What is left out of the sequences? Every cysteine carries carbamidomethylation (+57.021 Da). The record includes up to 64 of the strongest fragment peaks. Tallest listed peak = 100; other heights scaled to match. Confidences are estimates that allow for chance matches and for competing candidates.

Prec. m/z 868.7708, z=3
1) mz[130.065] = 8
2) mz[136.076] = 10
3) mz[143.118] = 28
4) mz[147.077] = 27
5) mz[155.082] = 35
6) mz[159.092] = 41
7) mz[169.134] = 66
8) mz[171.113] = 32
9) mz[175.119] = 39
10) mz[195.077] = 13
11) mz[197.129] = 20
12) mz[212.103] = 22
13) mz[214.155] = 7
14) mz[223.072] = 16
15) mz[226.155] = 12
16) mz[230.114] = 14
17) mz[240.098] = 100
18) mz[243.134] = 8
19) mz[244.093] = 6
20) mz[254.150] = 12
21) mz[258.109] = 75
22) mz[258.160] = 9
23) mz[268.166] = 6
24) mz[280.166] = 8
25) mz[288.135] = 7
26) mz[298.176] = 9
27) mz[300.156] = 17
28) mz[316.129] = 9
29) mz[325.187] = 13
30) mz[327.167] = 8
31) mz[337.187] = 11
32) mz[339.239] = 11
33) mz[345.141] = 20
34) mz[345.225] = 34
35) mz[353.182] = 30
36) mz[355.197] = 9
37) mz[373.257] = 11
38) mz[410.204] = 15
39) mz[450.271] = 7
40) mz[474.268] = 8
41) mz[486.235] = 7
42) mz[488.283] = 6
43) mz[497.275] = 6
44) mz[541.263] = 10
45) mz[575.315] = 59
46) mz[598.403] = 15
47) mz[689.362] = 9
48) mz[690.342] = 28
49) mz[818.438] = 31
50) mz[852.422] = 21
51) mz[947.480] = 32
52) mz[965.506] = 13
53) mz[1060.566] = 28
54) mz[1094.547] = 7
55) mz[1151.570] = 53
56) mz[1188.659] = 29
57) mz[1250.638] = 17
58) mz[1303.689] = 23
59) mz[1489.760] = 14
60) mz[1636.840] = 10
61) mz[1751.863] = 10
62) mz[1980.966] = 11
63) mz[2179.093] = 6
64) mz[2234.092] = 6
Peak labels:
240.098: b2-H2O
258.109: b2
169.134: int PV-CO
575.315: y5
159.092: Imm-W
175.119: y1
155.082: int GP
345.225: y3
947.480: y8
171.113: int LG
818.438: y7
353.182: b3-H2O
1188.659: y10
690.342: y6
1060.566: y9
143.118: int LG-CO
1303.689: y11
197.129: int PV
345.141: int TQD
300.156: int EGL
410.204: b4-H2O
1489.760: y12
230.114: a2
254.150: int GPV
1980.966: y16
1751.863: y14
541.263: int PVTQD
1636.840: y13
355.197: int GPVT
298.176: int PVT
280.166: int PVT-H2O
243.134: int LE
474.268: y4
268.166: int LGP
244.093: int QD
2234.092: y19
Top hit: EQLGPVTQDFWDKLEKDTEGLR
Certainty: secure
Formula: C115H178N30O39 | Precursor error: +1.5 ppm | Intensity explained: 72% | Bond coverage: 16 of 21 | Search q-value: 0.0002 | Protein match: Apolipoprotein A-I (APOA1, A0A9L0RR06) | Protein positions: 85-106 | Order taken from the database: E1-Q2, G4-V6, T7-Q8, G20-L21

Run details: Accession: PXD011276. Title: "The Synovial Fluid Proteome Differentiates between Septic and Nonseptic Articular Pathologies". Species sampled: Equus caballus. The peptides come from proteins digested with trypsin. The experiment used Q Exactive as its mass spectrometer.